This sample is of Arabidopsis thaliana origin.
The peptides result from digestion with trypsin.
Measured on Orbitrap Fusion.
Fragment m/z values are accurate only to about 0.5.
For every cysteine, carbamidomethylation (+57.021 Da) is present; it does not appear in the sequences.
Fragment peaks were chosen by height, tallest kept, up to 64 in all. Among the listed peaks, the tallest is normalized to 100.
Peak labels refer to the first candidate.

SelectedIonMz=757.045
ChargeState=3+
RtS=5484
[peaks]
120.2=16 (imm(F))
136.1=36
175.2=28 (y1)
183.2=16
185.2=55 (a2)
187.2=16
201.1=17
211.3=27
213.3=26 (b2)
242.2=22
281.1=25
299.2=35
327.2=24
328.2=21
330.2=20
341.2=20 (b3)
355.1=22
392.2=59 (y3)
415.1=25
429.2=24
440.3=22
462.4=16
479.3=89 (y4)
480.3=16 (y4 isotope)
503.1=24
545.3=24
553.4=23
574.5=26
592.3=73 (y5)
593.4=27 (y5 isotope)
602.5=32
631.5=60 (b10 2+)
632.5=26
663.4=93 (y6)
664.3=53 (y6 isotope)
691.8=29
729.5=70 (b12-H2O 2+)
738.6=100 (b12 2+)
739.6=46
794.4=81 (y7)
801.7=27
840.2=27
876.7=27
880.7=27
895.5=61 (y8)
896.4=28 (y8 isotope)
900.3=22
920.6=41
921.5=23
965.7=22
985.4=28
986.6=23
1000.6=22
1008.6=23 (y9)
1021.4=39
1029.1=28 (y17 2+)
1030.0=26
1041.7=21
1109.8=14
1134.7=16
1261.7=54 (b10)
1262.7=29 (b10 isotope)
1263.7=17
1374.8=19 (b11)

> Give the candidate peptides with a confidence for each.
1. VLQMLRDEFELTMALSGCR	0.99

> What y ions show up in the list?
y1, y3, y4, y5, y6, y7, y8, y9 and y17.

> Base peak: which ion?
At m/z 738.6 the ion is b12 2+, which denotes the first 12 residues (VLQMLRDEFELT), charge 2+.

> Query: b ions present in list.
b2, b3, b10, b11 and b12.

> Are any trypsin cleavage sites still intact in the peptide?
Count: 1. Location: after R6.